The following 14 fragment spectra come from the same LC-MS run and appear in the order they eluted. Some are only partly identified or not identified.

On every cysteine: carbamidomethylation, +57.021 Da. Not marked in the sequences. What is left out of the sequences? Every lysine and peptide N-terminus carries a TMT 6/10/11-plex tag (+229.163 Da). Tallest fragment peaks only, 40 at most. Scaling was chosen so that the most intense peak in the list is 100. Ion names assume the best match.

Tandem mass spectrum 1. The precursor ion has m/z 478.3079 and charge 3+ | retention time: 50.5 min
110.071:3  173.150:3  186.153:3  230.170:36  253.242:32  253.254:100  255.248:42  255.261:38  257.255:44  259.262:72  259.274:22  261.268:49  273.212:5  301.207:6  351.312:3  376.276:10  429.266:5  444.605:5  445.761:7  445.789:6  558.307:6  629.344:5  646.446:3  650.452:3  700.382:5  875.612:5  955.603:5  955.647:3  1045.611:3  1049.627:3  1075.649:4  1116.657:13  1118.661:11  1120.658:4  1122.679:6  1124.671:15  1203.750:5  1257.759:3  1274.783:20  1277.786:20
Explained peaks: 230.170 [tag ion] | 273.212 [a1+] | 301.207 [b1+] | 376.276 [y1+] | 429.266 [b2+] | 558.307 [b3+] | 629.344 [b4+] | 700.382 [b5+] | 875.612 [y4+]
Sequence: AQEAAKK [very likely]
Elemental formula: C55[13C]12H116N13[15N]3O17
Source protein: Large ribosomal subunit protein eL34 (MGAL_10B086168, A0A8B6DFH3)
Organism: Mytilus galloprovincialis

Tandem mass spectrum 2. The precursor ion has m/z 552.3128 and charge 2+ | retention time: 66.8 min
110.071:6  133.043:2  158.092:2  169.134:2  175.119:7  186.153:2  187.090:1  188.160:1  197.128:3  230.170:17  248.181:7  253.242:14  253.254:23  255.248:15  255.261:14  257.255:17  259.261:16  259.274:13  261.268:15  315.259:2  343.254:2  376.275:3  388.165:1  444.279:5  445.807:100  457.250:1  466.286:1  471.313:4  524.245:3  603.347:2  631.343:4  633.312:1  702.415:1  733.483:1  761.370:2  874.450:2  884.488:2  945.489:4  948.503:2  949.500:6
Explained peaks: 133.043 [immonium C(cam)] | 158.092 [y1-NH3+] | 175.119 [y1+] | 230.170 [tag ion] | 315.259 [a1+] | 343.254 [b1+] | 471.313 [b2+] | 603.347 [a3+] | 631.343 [b3+] | 633.312 [y5+] | 761.370 [y6+]
Sequence: LQCVQAR [very likely]
Elemental formula: C43[13C]4H83N14[15N]O13S
Source protein: E3 ubiquitin-protein ligase HUWE1 (MGAL_10B058464, A0A8B6D2Q9)
Organism: Mytilus galloprovincialis

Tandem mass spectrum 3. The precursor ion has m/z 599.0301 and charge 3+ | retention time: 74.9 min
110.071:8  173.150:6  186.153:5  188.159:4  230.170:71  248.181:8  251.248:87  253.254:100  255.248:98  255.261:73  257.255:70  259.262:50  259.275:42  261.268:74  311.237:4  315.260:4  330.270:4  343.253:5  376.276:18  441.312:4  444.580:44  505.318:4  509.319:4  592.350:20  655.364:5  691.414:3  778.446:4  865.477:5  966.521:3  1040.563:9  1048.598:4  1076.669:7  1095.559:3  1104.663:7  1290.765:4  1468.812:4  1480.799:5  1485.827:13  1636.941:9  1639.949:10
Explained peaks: 230.170 [tag ion] | 315.260 [a1+] | 343.253 [b1+] | 376.276 [y1+] | 505.318 [y2+] | 509.319 [b5++] | 592.350 [y3+] | 691.414 [y4+] | 778.446 [y5+] | 865.477 [y6+] | 966.521 [y7+] | 1076.669 [a6+] | 1095.559 [y8+] | 1104.663 [b6+] | 1290.765 [b8+]
Sequence: LKETSSVSEK [very likely]
Elemental formula: C70[13C]12H142N15[15N]3O25
Source protein: Importin-4 (MGAL_10B021584, A0A8B6HG14)
Organism: Mytilus galloprovincialis

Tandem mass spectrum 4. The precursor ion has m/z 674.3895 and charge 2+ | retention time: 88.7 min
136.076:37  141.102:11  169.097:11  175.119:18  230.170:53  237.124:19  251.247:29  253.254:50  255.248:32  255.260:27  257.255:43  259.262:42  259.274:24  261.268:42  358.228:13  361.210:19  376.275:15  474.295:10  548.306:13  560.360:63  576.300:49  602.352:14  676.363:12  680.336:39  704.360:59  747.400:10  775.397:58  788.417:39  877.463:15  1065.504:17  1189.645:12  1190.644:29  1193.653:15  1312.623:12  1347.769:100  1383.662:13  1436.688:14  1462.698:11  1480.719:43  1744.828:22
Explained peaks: 230.170 [tag ion] | 361.210 [b1+] | 376.275 [y1+] | 474.295 [b2+] | 560.360 [y3+] | 602.352 [b3+] | 788.417 [b5+] | 1347.769 [parent+]
Sequence: MLQADPSK [very likely]
Elemental formula: C53[13C]8H104N12[15N]2O17S

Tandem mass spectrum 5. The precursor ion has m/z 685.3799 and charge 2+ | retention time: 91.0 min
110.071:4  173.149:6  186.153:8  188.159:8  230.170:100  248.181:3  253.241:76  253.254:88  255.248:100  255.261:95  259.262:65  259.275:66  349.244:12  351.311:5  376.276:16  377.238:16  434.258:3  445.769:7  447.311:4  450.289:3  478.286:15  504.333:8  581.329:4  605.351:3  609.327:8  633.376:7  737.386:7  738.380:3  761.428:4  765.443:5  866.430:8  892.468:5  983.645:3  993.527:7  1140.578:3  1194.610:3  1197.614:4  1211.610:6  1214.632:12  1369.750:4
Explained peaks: 230.170 [tag ion] | 349.244 [a1+] | 376.276 [y1+] | 377.238 [b1+] | 450.289 [a2+] | 478.286 [b2+] | 504.333 [y2+] | 581.329 [a3+] | 609.327 [b3+] | 633.376 [y3+] | 737.386 [b4+] | 761.428 [y4+] | 866.430 [b5+] | 892.468 [y5+] | 993.527 [y6+] | 1369.750 [parent+]
Sequence: FTMQEQK [very likely]
Elemental formula: C55[13C]8H102N12[15N]2O17S
Source protein: ATP-binding cassette, subfamily D (ALD), member 3 (MGAL_10B049495, A0A8B6FRN5)
Organism: Mytilus galloprovincialis

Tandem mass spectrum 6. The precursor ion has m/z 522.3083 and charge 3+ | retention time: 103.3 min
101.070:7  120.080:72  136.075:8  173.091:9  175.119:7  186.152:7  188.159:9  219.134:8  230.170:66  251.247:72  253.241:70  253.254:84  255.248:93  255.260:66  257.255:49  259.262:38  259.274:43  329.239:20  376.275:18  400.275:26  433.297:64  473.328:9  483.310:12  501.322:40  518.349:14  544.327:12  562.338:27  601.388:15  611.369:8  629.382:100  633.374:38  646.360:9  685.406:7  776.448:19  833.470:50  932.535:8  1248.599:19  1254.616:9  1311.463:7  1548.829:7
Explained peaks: 101.070 [immonium Q] | 120.080 [immonium F] | 173.091 [internal AT] | 230.170 [tag ion] | 329.239 [b1+] | 376.275 [y1+] | 400.275 [b2+] | 433.297 [y2+] | 473.328 [a3+] | 483.310 [b3-H2O+] | 501.322 [b3+] | 544.327 [y3-H2O+] | 562.338 [y3+] | 601.388 [a4+] | 611.369 [b4-H2O+] | 629.382 [b4+] | 633.374 [y4+] | 776.448 [b5+] | 833.470 [b6+] | 932.535 [b7+]
Sequence: VATQFGVAEGK [near certain]
Elemental formula: C65[13C]8H119N15[15N]2O20

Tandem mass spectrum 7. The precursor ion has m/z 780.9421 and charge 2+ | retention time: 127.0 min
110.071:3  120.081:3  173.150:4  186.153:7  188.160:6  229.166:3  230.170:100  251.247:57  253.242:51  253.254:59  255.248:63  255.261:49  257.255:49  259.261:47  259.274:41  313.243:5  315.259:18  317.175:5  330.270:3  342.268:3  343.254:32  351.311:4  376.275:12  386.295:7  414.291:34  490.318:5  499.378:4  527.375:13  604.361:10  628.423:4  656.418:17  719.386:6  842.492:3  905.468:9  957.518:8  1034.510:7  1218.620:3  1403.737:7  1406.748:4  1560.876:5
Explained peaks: 230.170 [tag ion] | 315.259 [a1+] | 343.254 [b1+] | 376.275 [y1+] | 386.295 [a2+] | 414.291 [b2+] | 490.318 [y2+] | 499.378 [a3+] | 527.375 [b3+] | 604.361 [y3+] | 628.423 [a4+] | 656.418 [b4+] | 719.386 [y4+] | 842.492 [b5+] | 905.468 [y5+] | 957.518 [b6+] | 1034.510 [y6+] | 1218.620 [y8+] | 1560.876 [parent+]
Sequence: LAIEWDNNK [near certain]
Elemental formula: C65[13C]8H115N15[15N]2O20
Source protein: Carboxypeptidase D (MGAL_10B083876, A0A8B6FJR5)
Organism: Mytilus galloprovincialis

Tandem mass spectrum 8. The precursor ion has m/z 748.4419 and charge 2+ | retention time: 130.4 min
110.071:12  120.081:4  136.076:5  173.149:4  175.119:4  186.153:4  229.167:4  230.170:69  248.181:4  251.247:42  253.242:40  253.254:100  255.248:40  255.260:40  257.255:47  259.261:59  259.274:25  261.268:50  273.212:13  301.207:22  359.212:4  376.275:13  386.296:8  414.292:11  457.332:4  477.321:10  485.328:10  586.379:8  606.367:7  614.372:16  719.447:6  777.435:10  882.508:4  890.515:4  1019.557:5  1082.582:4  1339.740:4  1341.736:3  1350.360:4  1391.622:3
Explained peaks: 136.076 [immonium Y] | 230.170 [tag ion] | 273.212 [a1+] | 301.207 [b1+] | 376.275 [y1+] | 386.296 [a2+] | 414.292 [b2+] | 457.332 [a3+] | 477.321 [y2+] | 485.328 [b3+] | 586.379 [a4+] | 606.367 [y3+] | 614.372 [b4+] | 719.447 [y4+] | 777.435 [b5+] | 882.508 [y5+] | 890.515 [b6+] | 1019.557 [b7+] | 1082.582 [y7+]
Sequence: ALAEYLETK [near certain]
Elemental formula: C63[13C]8H116N12[15N]2O20

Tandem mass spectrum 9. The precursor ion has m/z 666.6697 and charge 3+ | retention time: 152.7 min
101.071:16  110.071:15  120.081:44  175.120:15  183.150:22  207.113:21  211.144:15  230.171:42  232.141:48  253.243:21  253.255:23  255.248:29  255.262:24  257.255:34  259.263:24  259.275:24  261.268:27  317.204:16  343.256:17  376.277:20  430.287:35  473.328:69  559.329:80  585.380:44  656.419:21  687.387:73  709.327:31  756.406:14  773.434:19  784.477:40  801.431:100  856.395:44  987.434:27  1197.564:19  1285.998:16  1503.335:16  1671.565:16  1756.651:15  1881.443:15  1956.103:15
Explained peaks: 101.071 [immonium Q] | 120.081 [immonium F] | 175.120 [y1+] | 183.150 [internal PL-CO] | 211.144 [internal PL] | 230.171 [tag ion] | 232.141 [y2+] | 317.204 [b1+] | 430.287 [b2+] | 559.329 [b3+] | 687.387 [b4+] | 709.327 [y6+] | 773.434 [a5+] | 801.431 [b5+] | 856.395 [y7+] | 987.434 [y8+] | 1197.564 [y10+]
Sequence: SLEQNPLMFSFQDGR [near certain]
Elemental formula: C85[13C]4H137N22[15N]O27S

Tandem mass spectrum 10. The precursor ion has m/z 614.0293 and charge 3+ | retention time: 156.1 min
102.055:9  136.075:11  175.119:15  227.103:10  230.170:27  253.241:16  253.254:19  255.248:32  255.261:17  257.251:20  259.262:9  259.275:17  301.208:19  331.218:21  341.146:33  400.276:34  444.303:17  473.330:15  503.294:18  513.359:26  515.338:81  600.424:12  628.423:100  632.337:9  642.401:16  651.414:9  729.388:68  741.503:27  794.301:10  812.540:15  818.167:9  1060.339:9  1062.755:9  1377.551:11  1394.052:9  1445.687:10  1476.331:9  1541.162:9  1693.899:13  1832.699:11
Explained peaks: 102.055 [immonium E] | 175.119 [y1+] | 227.103 [internal PE] | 230.170 [tag ion] | 331.218 [b1+] | 341.146 [internal PEN] | 444.303 [b2+] | 503.294 [y4+] | 515.338 [b3+] | 600.424 [a4+] | 628.423 [b4+] | 632.337 [y5+] | 729.388 [y6+] | 741.503 [b5+] | 812.540 [b6+]
Sequence: TIAIIAEGIPENLTR [near certain]
Elemental formula: C79[13C]4H143N20[15N]O25
Source protein: ATP-citrate synthase (MGAL_10B008351, A0A8B6DV70)
Organism: Mytilus galloprovincialis

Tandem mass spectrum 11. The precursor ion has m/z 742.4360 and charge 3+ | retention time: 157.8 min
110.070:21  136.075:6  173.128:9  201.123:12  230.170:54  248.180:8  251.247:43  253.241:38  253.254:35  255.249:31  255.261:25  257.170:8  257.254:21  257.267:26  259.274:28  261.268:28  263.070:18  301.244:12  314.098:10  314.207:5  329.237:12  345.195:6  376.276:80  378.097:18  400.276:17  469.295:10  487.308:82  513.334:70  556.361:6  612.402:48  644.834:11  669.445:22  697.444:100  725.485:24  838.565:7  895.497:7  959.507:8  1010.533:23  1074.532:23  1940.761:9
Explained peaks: 110.070 [immonium H] | 173.128 [internal TV-CO] | 201.123 [internal TV] | 230.170 [tag ion] | 257.170 [y2++] | 263.070 [internal M(+15.99)D] | 301.244 [a1+] | 314.207 [internal ITV] | 329.237 [b1+] | 376.276 [y1+] | 378.097 [internal M(+15.99)DD] | 400.276 [b2+] | 469.295 [b3-H2O+] | 487.308 [b3+] | 513.334 [y2+] | 612.402 [y3+] | 669.445 [a5+] | 697.444 [b5+] | 725.485 [y4+] | 838.565 [y5+] | 959.507 [b7+] | 1010.533 [b8-CH4SO+] | 1074.532 [b8+]
Sequence: VASPIM(+15.99)DDITVLLVHK [near certain]
Elemental formula: C95[13C]8H175N21[15N]2O28S
Source protein: Vitellinogen open beta-sheet domain-containing protein (MGAL_10B011716, A0A8B6HL13)
Organism: Mytilus galloprovincialis

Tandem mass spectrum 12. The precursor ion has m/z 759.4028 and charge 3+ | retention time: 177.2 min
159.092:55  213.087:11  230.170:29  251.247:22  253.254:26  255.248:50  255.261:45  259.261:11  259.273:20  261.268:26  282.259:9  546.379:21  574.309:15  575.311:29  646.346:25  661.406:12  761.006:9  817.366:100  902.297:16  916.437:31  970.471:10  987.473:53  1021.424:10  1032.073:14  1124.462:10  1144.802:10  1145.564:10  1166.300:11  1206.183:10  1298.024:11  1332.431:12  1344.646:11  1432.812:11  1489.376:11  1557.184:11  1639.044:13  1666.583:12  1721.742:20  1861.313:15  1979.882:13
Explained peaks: 159.092 [immonium W] | 230.170 [tag ion] | 546.379 [y3+] | 661.406 [y4+] | 817.366 [b5+] | 916.437 [b6+] | 987.473 [b7+]
Sequence: GWNDDVAWVTLEDGIK [very likely]
Elemental formula: C98[13C]8H160N22[15N]2O31

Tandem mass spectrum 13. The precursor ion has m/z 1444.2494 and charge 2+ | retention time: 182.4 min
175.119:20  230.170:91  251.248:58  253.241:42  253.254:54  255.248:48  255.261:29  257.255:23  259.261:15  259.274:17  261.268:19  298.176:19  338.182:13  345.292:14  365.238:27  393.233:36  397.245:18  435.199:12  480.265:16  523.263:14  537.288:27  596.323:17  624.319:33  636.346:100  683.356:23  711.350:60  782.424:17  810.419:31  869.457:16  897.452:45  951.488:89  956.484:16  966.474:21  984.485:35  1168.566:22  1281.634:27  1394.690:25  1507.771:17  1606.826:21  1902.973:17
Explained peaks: 175.119 [y1+] | 230.170 [tag ion] | 298.176 [internal PSL] | 338.182 [y2+] | 365.238 [a1+] | 393.233 [b1+] | 397.245 [internal PSLV] | 435.199 [y3-NH3+] | 480.265 [b2+] | 523.263 [y4+] | 537.288 [b3+] | 596.323 [a4+] | 624.319 [b4+] | 636.346 [y5+] | 683.356 [a5+] | 711.350 [b5+] | 782.424 [a6+] | 810.419 [b6+] | 869.457 [a7+] | 897.452 [b7+] | 951.488 [y8+] | 956.484 [a8+] | 966.474 [b8-H2O+] | 984.485 [b8+] | 1168.566 [b10+] | 1394.690 [y12+] | 1507.771 [y13+]
Sequence: YSGSSVSSPSLVILNTDLSDIANYR [near certain]
Elemental formula: C123[13C]4H204N31[15N]O44
Source protein: Hemicentin (MGAL_10B047027, A0A8B6FU41)
Organism: Mytilus galloprovincialis

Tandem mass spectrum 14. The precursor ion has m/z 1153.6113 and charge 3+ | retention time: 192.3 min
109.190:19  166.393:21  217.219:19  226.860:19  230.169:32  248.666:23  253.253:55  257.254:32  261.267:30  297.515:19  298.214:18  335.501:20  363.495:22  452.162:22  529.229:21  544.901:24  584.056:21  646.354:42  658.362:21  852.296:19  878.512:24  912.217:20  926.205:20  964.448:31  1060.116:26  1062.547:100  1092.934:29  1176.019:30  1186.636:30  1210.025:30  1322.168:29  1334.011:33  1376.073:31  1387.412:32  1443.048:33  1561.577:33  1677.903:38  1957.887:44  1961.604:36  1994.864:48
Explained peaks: 230.169 [tag ion] | 646.354 [b4+] | 1062.547 [b8+]
Sequence: ITSDITSDPNAGPQLVIWGTDVVVSQCK [toss-up]

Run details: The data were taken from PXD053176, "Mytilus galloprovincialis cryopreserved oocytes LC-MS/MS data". The sample material stems from Mytilus galloprovincialis. Protein extraction, acetone precipitation, TCEP reduction, iodoacetamide alkylation, trypsin digestion, TMT10plex labelling, multiplexing and pre-fractionation into 8 fractions; LC-ESI-MS/MS on an LTQ Orbitrap Elite. Conditions of this sample: material: oocytes; multiplexed conditions: seawater control, DMSO 1.5 M, ethylene glycol 1.5 M, each cryoprotectant with flash freezing or monitored slow freezing; fraction: 5. Enzyme: trypsin. The instrument was LTQ Orbitrap Elite.